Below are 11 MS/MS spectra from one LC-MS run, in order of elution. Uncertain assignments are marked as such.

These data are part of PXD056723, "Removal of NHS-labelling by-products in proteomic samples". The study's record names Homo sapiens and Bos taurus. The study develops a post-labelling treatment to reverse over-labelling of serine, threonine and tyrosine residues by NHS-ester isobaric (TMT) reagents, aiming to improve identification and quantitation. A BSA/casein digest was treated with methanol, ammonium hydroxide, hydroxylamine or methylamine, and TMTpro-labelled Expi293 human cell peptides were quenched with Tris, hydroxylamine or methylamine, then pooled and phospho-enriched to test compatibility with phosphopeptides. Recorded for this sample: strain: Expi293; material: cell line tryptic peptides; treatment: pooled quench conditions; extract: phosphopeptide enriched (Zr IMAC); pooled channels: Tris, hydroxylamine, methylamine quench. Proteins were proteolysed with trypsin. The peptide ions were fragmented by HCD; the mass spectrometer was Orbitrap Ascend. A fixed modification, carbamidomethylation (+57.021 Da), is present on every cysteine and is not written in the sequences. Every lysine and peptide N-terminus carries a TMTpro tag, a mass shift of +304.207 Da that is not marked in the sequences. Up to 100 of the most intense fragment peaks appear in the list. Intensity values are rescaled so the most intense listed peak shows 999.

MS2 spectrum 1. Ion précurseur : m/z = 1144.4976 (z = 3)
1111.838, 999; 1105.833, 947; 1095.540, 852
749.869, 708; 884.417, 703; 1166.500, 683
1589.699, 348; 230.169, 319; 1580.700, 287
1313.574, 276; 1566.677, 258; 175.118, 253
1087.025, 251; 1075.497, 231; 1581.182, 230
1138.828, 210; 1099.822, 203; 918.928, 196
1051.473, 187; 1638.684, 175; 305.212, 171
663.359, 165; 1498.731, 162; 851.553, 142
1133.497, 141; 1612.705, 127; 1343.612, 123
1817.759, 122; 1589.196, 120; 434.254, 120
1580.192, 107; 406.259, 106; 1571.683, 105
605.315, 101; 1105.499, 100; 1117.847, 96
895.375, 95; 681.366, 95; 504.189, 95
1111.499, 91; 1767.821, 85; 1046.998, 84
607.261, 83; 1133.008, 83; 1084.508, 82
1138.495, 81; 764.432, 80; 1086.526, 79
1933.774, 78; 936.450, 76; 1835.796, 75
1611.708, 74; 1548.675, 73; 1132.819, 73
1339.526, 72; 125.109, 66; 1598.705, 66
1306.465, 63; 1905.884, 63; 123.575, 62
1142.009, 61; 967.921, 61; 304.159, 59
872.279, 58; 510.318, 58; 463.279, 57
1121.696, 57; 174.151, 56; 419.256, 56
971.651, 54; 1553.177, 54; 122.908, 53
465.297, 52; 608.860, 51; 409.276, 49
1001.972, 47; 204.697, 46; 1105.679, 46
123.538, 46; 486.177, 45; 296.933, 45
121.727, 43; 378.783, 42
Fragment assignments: 175.118 -> y1, 304.159 -> y2, 607.261 -> y5, 895.375 -> y8, 1498.731 -> y11, 749.869 -> y11 2+, 1767.821 -> y14, 884.417 -> y14 2+, 1133.497 -> y18 2+, 434.254 -> b1, 605.315 -> b3, 936.450 -> b6, 1051.473 -> b7, 1166.500 -> b8, 1313.574 -> b9, 1933.774 -> b15, 918.928 -> y15-H2O 2+, 1084.508 -> y18-H3PO4 2+, 1142.009 -> y19-H3PO4 2+, 1566.677 -> b12-H3PO4, 1835.796 -> b15-H3PO4, 1580.192 -> b25-H3PO4 2+, 406.259 -> a1, 463.279 -> a2, 1111.838 -> prec-H3PO4 3+, 1138.495 -> prec-H2O 3+, 1138.828 -> prec-NH3 3+, 305.212 -> cleaved tag, 1580.700 -> b25-H3PO4 2+ iso1
Best hit: EGNTTEDDFPS[Phospho]SPGN[Deamidated]GNKSSNSSEER
Confidence: 90%

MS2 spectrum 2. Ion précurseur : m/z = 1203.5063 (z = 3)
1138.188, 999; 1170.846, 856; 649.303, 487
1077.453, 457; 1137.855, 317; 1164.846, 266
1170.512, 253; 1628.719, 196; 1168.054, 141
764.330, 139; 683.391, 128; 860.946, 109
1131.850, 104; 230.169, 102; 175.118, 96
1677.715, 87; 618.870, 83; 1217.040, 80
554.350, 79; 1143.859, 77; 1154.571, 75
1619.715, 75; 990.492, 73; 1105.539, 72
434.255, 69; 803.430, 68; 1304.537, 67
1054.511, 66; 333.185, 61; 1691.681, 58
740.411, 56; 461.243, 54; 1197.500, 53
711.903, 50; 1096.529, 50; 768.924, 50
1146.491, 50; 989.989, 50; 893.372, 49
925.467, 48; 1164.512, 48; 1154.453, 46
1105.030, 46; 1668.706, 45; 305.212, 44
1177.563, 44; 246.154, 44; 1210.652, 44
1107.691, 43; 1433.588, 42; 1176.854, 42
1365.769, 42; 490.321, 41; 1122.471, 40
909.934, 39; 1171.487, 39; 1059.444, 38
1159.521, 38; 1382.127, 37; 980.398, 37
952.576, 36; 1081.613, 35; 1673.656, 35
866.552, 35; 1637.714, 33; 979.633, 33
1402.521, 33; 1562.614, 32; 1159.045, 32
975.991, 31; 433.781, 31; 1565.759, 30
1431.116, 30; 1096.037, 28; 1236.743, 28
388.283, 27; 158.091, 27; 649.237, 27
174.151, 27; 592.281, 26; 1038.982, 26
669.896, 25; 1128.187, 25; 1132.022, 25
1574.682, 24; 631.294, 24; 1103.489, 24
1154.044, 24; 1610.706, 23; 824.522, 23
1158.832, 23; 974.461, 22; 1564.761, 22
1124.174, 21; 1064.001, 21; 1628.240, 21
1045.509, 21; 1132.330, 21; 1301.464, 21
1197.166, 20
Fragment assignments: 175.118 -> y1, 246.154 -> y2, 333.185 -> y3, 461.243 -> y4, 592.281 -> y5, 649.303 -> y6, 764.330 -> y7, 893.372 -> y8, 980.398 -> y9, 1077.453 -> y10, 1301.464 -> y12, 1402.521 -> y13, 434.255 -> b1, 866.552 -> b2, 433.781 -> b2 2+, 979.633 -> b3, 490.321 -> b3 2+, 1107.691 -> b4, 554.350 -> b4 2+, 1236.743 -> b5, 618.870 -> b5 2+, 1365.769 -> b6, 683.391 -> b6 2+, 711.903 -> b7 2+, 740.411 -> b8 2+, 768.924 -> b9 2+, 909.934 -> b11 2+, 974.461 -> b12 2+, 1038.982 -> b13 2+, 1103.489 -> b14 2+, 158.091 -> y1-NH3, 631.294 -> y6-H2O, 1059.444 -> y10-H2O, 1304.537 -> y13-H3PO4, 1433.588 -> y14-H3PO4, 1562.614 -> y15-H3PO4, 1691.681 -> y16-H3PO4, 803.430 -> b10-H3PO4 2+, 860.946 -> b11-H3PO4 2+, 925.467 -> b12-H3PO4 2+, 989.989 -> b13-H3PO4 2+, 1054.511 -> b14-H3PO4 2+, 1105.030 -> b15-H3PO4 2+, 1217.040 -> b17-H3PO4 2+, 1431.116 -> b21-H3PO4 2+, 1170.512 -> prec-H3PO4 3+, 1197.166 -> prec-H2O 3+, 1197.500 -> prec-NH3 3+, 305.212 -> cleaved tag, 990.492 -> b13-H3PO4 2+ iso1, 1105.539 -> b15-H3PO4 2+ iso1, 1170.846 -> prec-H3PO4 3+ iso1
Best hit: EKLQEEGGGS[Phospho]DEEETGS[Phospho]PSEDGMQSAR isolated at M+1
Confidence: 99%

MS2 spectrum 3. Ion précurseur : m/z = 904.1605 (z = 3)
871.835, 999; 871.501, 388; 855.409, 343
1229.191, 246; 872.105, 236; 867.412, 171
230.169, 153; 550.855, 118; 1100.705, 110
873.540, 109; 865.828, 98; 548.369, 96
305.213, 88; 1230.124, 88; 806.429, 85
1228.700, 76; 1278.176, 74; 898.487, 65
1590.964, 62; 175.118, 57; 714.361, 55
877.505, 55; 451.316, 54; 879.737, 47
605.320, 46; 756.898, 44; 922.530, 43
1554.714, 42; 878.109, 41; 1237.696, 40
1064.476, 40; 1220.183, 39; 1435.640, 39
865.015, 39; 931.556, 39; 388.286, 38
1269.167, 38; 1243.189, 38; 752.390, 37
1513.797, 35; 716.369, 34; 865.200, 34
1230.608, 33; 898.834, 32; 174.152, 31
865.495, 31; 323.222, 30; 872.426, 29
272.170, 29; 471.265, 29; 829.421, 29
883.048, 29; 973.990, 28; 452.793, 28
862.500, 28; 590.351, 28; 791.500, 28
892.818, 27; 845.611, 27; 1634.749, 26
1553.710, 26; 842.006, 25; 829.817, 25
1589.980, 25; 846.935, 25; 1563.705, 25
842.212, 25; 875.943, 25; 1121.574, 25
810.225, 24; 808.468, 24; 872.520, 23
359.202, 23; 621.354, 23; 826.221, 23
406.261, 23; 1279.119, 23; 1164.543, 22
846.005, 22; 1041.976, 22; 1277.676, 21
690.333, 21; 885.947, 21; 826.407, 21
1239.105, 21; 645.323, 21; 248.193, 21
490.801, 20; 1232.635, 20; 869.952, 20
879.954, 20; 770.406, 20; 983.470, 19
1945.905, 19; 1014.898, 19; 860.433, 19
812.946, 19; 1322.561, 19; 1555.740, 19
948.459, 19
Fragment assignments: 451.316 -> y1, 548.369 -> y2, 791.500 -> y4, 452.793 -> y5 2+, 1100.705 -> y7, 550.855 -> y7 2+, 922.530 -> y11 2+, 406.261 -> b1, 621.354 -> b3, 752.390 -> b4, 867.412 -> b5, 873.540 -> y11-H3PO4 2+, 756.898 -> b9-H3PO4 2+, 1121.574 -> b15-H2O 2+, 871.501 -> prec-H3PO4 3+, 898.487 -> prec-NH3 3+, 305.213 -> cleaved tag, 871.835 -> prec-H3PO4 3+ iso1
Best hit: TNTMN[Deamidated]GS[Phospho]KSPVISRPK
Confidence: 90%

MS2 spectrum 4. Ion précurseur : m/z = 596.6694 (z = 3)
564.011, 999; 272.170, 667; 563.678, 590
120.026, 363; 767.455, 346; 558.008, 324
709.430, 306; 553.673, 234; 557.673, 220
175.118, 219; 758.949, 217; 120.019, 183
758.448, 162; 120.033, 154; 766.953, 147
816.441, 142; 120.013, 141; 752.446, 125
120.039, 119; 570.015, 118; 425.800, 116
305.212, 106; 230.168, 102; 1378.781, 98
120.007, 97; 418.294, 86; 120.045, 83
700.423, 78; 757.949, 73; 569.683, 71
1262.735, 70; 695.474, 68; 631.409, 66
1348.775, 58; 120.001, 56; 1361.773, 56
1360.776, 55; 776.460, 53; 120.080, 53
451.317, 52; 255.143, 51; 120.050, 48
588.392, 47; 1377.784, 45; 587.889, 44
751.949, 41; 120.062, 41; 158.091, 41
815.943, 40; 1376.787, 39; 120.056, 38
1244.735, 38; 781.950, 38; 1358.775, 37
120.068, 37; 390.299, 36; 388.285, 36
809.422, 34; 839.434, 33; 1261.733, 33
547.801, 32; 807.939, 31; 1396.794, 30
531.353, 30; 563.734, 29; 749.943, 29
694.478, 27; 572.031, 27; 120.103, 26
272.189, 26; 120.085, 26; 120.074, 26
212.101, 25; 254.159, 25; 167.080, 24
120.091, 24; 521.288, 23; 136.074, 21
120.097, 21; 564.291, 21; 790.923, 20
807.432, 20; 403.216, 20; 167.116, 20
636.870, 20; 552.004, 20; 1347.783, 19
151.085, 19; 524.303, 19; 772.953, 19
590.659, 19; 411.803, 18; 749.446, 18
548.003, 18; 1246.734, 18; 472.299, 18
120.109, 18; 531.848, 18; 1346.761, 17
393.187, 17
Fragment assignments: 175.118 -> y1, 272.170 -> y2, 418.294 -> b1, 425.800 -> b2 2+, 531.353 -> b4 2+, 587.889 -> b5 2+, 631.409 -> b6 2+, 158.091 -> y1-NH3, 254.159 -> y2-H2O, 255.143 -> y2-NH3, 839.434 -> y8-H3PO4, 709.430 -> b8-H3PO4 2+, 757.949 -> b9-H3PO4 2+, 390.299 -> a1, 563.678 -> prec-H3PO4 3+, 590.659 -> prec-NH3 3+, 305.212 -> cleaved tag, 564.011 -> prec-H3PO4 3+ iso1, 588.392 -> b5 2+ iso1, 758.448 -> b9-H3PO4 2+ iso1, 758.949 -> b9-H3PO4 2+ iso2
Best hit: IKPNLSSS[Phospho]PR isolated at M+1
Confidence: 80%

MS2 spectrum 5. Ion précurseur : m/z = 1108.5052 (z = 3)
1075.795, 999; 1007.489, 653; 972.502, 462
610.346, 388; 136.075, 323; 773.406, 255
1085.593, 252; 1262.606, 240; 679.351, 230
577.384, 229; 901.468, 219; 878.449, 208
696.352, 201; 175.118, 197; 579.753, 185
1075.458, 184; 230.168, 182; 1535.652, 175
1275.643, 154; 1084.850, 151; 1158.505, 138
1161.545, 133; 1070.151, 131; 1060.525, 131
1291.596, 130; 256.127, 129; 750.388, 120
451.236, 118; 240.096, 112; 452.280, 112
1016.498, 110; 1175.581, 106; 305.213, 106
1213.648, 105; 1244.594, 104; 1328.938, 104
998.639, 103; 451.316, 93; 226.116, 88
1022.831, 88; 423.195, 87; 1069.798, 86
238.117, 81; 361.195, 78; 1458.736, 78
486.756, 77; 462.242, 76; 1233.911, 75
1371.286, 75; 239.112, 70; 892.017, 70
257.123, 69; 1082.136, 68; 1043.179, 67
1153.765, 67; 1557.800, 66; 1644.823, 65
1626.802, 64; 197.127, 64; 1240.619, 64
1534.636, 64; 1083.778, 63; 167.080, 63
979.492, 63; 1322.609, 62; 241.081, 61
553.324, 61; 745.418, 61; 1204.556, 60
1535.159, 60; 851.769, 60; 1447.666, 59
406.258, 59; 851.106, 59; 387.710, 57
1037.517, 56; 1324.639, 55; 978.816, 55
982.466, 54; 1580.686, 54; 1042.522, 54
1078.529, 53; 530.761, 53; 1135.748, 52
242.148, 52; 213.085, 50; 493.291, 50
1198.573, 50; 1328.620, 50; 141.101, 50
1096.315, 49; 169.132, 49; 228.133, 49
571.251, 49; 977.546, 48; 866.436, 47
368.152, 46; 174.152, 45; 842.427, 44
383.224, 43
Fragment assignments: 175.118 -> y1, 361.195 -> y2, 462.242 -> y3, 696.352 -> y5, 1158.505 -> y9, 579.753 -> y9 2+, 406.258 -> b1, 493.291 -> b2, 679.351 -> b4, 750.388 -> b5, 878.449 -> b6, 1007.489 -> b7, 1175.581 -> b9, 1262.606 -> b10, 1458.736 -> b12, 1557.800 -> b13, 1644.823 -> b14, 1060.525 -> y9-H3PO4, 530.761 -> y9-H3PO4 2+, 1580.686 -> y13-H3PO4, 1244.594 -> b10-H2O, 1626.802 -> b14-H2O, 979.492 -> a7, 238.117 -> internal-PAS-H2O, 256.127 -> internal-PAS, 383.224 -> internal-SPVV, 305.213 -> cleaved tag
Best hit: TSADAQEPASPVVSPQQS[Phospho]PPTS[Phospho]PHTWR isolated at M+1
Confidence: 90%
Alternatives: TSADAQEPASPVVSPQQS[Phospho]PPT[Phospho]SPHTWR isolated at M+1, probability 10%

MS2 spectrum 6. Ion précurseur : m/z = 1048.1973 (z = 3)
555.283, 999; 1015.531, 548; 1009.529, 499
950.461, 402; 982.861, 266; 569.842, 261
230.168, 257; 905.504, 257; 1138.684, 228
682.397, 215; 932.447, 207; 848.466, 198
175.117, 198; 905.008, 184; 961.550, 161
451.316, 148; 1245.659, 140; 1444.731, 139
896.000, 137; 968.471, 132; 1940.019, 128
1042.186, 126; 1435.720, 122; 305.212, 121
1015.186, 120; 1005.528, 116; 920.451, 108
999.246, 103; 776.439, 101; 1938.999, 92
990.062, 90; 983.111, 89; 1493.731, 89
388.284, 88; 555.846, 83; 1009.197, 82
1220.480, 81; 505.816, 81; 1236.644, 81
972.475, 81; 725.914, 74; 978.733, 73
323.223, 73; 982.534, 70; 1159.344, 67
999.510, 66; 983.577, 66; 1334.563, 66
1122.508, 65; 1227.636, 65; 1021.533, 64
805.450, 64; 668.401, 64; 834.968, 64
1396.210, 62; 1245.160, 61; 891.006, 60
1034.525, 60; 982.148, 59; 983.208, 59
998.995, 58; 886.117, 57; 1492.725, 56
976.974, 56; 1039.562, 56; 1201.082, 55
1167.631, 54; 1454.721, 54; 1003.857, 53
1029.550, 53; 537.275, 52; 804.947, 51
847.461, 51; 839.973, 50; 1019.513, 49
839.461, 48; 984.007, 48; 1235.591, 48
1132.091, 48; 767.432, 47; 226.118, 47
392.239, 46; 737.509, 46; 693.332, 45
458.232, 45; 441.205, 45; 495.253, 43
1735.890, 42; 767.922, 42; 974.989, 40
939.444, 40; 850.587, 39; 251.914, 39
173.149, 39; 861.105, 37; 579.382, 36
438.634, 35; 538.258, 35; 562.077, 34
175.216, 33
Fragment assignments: 175.117 -> y1, 458.232 -> y4, 555.283 -> y5, 1220.480 -> y12, 737.509 -> b1, 850.587 -> b2, 505.816 -> b3 2+, 1138.684 -> b4, 569.842 -> b4 2+, 682.397 -> b6 2+, 725.914 -> b7 2+, 776.439 -> b8 2+, 804.947 -> b9 2+, 848.466 -> b10 2+, 905.008 -> b11 2+, 961.550 -> b12 2+, 990.062 -> b13 2+, 441.205 -> y4-NH3, 537.275 -> y5-H2O, 538.258 -> y5-NH3, 950.461 -> y10-H3PO4, 1122.508 -> y12-H3PO4, 1235.591 -> y13-H3PO4, 1435.720 -> y15-H3PO4, 1492.725 -> y16-H3PO4, 767.432 -> b8-H2O 2+, 767.922 -> b8-NH3 2+, 839.461 -> b10-H2O 2+, 896.000 -> b11-H2O 2+, 1245.160 -> b19-H3PO4 2+, 1015.186 -> prec-H3PO4 3+, 1042.186 -> prec-NH3 3+, 226.118 -> internal-QP, 305.212 -> cleaved tag, 805.450 -> b9 2+ iso1, 905.504 -> b11 2+ iso1, 1245.659 -> b19-H3PO4 2+ iso1, 1493.731 -> y16-H3PO4 iso1
Best hit: KLCQPQSTGSLLGDPAASS[Phospho]PPGER isolated at M+1
Confidence: 85%
Alternatives: KLCQPQSTGSLLGDPAAS[Phospho]SPPGER isolated at M+1, probability 15%

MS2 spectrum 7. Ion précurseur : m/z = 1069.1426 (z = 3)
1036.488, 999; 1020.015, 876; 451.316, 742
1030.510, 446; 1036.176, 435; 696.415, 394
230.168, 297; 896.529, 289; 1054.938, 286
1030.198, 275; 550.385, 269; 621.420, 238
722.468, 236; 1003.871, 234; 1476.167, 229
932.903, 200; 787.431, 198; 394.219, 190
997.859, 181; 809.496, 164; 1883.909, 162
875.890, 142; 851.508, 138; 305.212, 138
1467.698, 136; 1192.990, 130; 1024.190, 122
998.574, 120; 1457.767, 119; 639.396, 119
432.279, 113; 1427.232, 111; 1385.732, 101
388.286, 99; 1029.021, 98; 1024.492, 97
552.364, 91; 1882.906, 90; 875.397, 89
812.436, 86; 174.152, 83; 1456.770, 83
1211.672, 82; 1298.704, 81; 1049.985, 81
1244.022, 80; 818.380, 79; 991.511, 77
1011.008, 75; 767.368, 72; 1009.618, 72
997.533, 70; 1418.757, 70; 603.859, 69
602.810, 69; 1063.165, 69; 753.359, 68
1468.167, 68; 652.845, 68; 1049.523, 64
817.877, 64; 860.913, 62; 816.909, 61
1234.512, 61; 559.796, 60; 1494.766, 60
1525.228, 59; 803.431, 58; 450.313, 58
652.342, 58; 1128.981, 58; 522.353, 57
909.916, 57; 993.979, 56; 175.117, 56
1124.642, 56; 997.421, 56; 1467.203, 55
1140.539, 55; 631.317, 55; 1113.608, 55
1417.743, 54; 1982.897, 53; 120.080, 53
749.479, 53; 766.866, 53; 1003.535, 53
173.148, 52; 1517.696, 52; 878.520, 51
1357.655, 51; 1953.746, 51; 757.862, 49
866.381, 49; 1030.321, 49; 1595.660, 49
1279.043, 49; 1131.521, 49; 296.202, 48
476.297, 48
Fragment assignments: 451.316 -> y1, 550.385 -> y2, 621.420 -> y3, 722.468 -> y4, 851.508 -> y5, 998.574 -> y6, 1113.608 -> y7, 787.431 -> b4, 394.219 -> b4 2+, 559.796 -> b7-H3PO4 2+, 753.359 -> b10-H3PO4 2+, 817.877 -> b11-H3PO4 2+, 875.397 -> b12-H3PO4 2+, 932.903 -> b13-H3PO4 2+, 997.421 -> b14-H3PO4 2+, 1054.938 -> b15-H3PO4 2+, 1192.990 -> b17-H3PO4 2+, 1279.043 -> b19-H3PO4 2+, 120.080 -> imm. F, 305.212 -> cleaved tag, 818.380 -> b11-H3PO4 2+ iso1
Best hit: NRPDYVS[Phospho]EEEEDDEDFETAVK isolated at M+1
Confidence: 99%

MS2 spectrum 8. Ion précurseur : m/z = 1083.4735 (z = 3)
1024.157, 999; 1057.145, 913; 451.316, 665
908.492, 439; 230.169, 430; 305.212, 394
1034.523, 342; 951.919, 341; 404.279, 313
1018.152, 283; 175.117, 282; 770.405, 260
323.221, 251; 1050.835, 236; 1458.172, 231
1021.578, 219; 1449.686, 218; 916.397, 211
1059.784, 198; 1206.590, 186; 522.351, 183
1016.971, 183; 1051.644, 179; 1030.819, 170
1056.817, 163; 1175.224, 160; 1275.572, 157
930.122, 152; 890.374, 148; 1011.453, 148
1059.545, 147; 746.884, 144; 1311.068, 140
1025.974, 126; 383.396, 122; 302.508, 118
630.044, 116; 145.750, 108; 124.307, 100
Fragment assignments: 451.316 -> y1, 522.351 -> y2, 908.492 -> y6, 1021.578 -> y7, 404.279 -> b1, 770.405 -> b4, 305.212 -> cleaved tag
Best hit: VHNDAQS[Phospho]FDY[Phospho]DHDAFLGAEEAK isolated at M+1
Confidence: 90%

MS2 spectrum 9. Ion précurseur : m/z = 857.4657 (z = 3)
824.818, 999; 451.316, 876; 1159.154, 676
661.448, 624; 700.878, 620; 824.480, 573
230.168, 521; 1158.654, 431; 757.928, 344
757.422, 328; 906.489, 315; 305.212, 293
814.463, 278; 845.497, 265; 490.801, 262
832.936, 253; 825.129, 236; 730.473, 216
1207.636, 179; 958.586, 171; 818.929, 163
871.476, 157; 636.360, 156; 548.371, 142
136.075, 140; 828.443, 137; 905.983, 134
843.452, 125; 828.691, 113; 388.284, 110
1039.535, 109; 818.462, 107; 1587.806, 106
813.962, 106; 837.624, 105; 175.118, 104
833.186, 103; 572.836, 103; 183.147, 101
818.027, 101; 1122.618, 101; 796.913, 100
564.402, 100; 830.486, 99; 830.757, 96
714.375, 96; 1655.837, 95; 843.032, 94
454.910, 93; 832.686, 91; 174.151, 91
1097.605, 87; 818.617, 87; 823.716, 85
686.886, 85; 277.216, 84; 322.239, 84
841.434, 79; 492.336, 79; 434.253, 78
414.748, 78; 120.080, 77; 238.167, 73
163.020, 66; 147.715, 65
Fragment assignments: 451.316 -> y1, 564.402 -> y2, 661.448 -> y3, 828.443 -> y4, 490.801 -> b3 2+, 636.360 -> b5 2+, 700.878 -> b6 2+, 757.422 -> b7 2+, 813.962 -> b8 2+, 871.476 -> b9 2+, 730.473 -> y4-H3PO4, 845.497 -> y5-H3PO4, 958.586 -> y6-H3PO4, 1039.535 -> y6-NH3, 905.983 -> b10-H3PO4 2+, 824.480 -> prec-H3PO4 3+, 136.075 -> imm. Y, 305.212 -> cleaved tag, 757.928 -> b7 2+ iso1, 814.463 -> b8 2+ iso1, 824.818 -> prec-H3PO4 3+ iso1, 906.489 -> b10-H3PO4 2+ iso1
Best hit: KQDYQEILDS[Phospho]PIK isolated at M+1
Confidence: 99%

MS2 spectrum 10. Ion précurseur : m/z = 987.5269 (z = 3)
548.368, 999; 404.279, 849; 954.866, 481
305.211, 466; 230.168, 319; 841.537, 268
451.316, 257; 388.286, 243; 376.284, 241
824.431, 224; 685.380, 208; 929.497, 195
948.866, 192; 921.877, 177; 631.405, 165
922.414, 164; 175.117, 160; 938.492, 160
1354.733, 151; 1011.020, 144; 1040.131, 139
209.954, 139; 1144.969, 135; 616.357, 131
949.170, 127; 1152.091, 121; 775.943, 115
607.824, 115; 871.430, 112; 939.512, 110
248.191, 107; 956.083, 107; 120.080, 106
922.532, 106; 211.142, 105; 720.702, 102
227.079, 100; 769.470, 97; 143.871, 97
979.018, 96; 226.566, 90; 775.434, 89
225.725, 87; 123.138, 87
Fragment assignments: 451.316 -> y1, 548.368 -> y2, 939.512 -> y5, 404.279 -> b1, 616.357 -> b3, 824.431 -> b9 2+, 929.497 -> b11 2+, 1011.020 -> b12 2+, 631.405 -> y3-H3PO4, 841.537 -> y5-H3PO4, 956.083 -> y11-H3PO4 2+, 685.380 -> b4-H3PO4, 775.434 -> b9-H3PO4 2+, 376.284 -> a1, 211.142 -> internal-PI, 305.211 -> cleaved tag
Best hit: VPDS[Phospho]PATKYPIYPLT[Phospho]PK isolated at M+1
Confidence: 98%

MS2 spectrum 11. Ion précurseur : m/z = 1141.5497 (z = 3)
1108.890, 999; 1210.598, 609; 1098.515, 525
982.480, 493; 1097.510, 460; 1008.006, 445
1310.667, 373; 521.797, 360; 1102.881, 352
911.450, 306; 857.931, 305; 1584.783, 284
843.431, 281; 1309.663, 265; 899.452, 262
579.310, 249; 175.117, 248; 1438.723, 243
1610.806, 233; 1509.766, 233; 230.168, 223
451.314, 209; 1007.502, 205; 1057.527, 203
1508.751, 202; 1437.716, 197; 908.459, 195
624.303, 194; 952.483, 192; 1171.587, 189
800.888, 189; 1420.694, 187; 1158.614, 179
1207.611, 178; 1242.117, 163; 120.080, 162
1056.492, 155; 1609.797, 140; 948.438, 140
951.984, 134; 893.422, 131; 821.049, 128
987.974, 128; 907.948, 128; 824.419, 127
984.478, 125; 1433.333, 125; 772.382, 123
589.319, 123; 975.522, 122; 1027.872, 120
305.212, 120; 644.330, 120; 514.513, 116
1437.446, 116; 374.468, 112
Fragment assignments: 175.117 -> y1, 624.303 -> y5, 824.419 -> y7, 911.450 -> y8, 982.480 -> y9, 1097.510 -> y10, 1210.598 -> y11, 1309.663 -> y12, 1437.716 -> y13, 1508.751 -> y14, 1609.797 -> y15, 1056.492 -> b16 2+, 1420.694 -> y13-NH3, 521.797 -> b7-H3PO4 2+, 579.310 -> b8-H3PO4 2+, 772.382 -> b11-H3PO4 2+, 800.888 -> b12-H3PO4 2+, 907.948 -> b14-H3PO4 2+, 948.438 -> b14-NH3 2+, 1007.502 -> b16-H3PO4 2+, 120.080 -> imm. F, 305.212 -> cleaved tag, 1008.006 -> b16-H3PO4 2+ iso1, 1098.515 -> y10 iso1, 1310.667 -> y12 iso1, 1438.723 -> y13 iso1, 1509.766 -> y14 iso1, 1610.806 -> y15 iso1
Best hit: RVLS[Phospho]GQDDEEQGLTAQVLDASSLSFNTR isolated at M+2
Confidence: 99%